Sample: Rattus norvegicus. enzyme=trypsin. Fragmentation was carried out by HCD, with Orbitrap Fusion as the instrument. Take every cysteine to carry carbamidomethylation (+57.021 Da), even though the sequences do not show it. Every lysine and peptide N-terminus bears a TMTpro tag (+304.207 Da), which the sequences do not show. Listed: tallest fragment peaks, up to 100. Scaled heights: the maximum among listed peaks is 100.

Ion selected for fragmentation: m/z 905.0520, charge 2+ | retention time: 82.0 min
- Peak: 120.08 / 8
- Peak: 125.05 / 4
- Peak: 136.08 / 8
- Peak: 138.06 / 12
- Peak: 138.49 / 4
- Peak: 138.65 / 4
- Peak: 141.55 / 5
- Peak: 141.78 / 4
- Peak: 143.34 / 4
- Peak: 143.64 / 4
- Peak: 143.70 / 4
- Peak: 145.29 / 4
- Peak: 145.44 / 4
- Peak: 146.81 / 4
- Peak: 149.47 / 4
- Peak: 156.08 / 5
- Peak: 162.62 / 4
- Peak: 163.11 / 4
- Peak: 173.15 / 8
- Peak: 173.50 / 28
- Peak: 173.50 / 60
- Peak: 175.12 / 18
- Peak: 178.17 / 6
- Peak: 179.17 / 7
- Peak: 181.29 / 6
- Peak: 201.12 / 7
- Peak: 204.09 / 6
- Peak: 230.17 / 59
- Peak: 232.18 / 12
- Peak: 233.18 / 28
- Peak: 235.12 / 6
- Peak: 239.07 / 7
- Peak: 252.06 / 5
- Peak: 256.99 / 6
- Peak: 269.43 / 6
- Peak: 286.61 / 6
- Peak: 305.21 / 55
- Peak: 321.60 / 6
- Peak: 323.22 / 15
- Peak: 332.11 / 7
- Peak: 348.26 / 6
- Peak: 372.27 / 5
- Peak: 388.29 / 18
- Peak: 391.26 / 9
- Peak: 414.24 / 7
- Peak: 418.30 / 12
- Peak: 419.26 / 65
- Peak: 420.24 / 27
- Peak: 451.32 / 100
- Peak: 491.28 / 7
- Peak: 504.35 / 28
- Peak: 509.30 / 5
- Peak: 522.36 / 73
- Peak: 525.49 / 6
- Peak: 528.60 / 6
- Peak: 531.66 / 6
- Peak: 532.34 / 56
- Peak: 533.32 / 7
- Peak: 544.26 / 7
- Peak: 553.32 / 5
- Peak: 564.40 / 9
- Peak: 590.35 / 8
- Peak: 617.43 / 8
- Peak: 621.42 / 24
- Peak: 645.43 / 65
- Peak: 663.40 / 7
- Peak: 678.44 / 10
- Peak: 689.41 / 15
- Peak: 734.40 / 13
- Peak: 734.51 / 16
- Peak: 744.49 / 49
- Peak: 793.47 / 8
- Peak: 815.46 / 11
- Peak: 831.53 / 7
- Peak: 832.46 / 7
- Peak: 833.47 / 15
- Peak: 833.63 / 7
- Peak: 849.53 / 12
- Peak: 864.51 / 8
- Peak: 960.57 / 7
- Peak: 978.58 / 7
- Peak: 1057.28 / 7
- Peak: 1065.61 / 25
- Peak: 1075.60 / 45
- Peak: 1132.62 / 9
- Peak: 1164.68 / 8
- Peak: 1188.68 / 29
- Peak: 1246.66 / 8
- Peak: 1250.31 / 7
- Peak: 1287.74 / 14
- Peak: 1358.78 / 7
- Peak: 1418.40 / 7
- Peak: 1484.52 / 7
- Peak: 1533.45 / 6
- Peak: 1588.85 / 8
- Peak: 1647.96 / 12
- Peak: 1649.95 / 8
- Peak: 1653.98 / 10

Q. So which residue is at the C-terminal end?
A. Lysine (K)

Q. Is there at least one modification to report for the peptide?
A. None.

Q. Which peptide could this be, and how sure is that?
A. {"NILVSEDLVAK": "99%"}

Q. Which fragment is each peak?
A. 451.32 [y(1)], 522.36 [y(2)], 621.42 [y(3)], 734.51 [y(4)], 849.53 [y(5)], 978.58 [y(6)], 1065.61 [y(7)], 1164.68 [y(8)], 419.26 [b(1)], 532.34 [b(2)], 645.43 [b(3)], 744.49 [b(4)], 831.53 [b(5)], 960.57 [b(6)], 1075.60 [b(7)], 1188.68 [b(8)], 1287.74 [b(9)], 1358.78 [b(10)], 391.26 [a(1)], 504.35 [a(2)], 617.43 [a(3)], 332.11 [int(SED)], 305.21 [tag ion]

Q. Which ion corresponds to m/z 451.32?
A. The peak at m/z 451.32 is assigned to y(1), which represents the last residue (K), charge 1+.